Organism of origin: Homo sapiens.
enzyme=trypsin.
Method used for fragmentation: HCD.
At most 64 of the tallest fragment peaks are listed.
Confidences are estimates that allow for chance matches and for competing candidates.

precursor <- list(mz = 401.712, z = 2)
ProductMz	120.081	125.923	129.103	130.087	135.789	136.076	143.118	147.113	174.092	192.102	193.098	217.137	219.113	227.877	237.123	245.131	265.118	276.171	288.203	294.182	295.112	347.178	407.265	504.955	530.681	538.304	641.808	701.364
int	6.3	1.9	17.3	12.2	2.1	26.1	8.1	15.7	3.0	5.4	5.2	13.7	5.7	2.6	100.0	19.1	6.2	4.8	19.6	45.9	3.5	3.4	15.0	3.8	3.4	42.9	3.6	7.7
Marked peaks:
y1 +K	147.113
y2 +F	294.182
y3 +L	407.265
y4 +M	538.304
y5 +Y	701.364
b2 +TY	265.118
y1-H2O	129.103
y1-NH3	130.087
y2-H2O	276.171
a2	237.123
internal-ML-CO	217.137
internal-ML	245.131
internal-YM	295.112
immonium F	120.081
immonium Y	136.076
Candidate peptides:
* TYMLFK	99%
Modified residues: none | Formula: C39H59N7O9S | Monoisotopic mass: 801.4095 Da | Intensity explained: 83% | Species: Homo sapiens | Precursor neutral mass: 801.409 Da